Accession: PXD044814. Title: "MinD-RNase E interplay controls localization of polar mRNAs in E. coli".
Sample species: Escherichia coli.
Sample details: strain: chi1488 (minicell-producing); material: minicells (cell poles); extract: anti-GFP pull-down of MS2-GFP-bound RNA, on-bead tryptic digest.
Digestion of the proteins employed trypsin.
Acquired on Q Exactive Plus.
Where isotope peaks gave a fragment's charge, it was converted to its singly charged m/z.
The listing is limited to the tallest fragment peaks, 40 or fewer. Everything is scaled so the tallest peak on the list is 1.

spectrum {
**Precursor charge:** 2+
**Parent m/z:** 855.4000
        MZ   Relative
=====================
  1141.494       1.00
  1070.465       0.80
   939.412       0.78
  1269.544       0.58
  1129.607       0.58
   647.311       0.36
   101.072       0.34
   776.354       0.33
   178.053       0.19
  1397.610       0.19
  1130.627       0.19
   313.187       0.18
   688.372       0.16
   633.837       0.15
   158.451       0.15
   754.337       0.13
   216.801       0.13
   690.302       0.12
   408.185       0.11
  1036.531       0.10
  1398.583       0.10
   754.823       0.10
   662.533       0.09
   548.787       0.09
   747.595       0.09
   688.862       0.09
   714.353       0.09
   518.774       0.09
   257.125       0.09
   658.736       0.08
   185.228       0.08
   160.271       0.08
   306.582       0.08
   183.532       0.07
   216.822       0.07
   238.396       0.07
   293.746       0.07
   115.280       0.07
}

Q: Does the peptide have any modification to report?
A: The answer is no.

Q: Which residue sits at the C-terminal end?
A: Arginine, i.e. R.

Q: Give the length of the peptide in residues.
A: Residues: 14.

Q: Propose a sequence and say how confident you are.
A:
* LAQQQAMYESQQER: 99%

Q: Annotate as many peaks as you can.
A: 101.072 [imm. Q]; 257.125 [int QQ]; 313.187 [b3]; 647.311 [y5]; 690.302 [y11-H2O^2]; 754.337 [y12-H2O^2]; 754.823 [y12-NH3^2]; 776.354 [y6]; 939.412 [y7]; 1070.465 [y8]; 1141.494 [y9]; 1269.544 [y10]; 1397.610 [y11]

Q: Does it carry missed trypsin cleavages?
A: The peptide contains none.

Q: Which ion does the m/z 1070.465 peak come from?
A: m/z 1070.465 is labelled y8, which refers to the last 8 residues (MYESQQER), charge 1+.

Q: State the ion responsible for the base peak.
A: The peak at m/z 1141.494 is y9: the last 9 residues (AMYESQQER), charge 1+.

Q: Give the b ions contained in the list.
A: b3.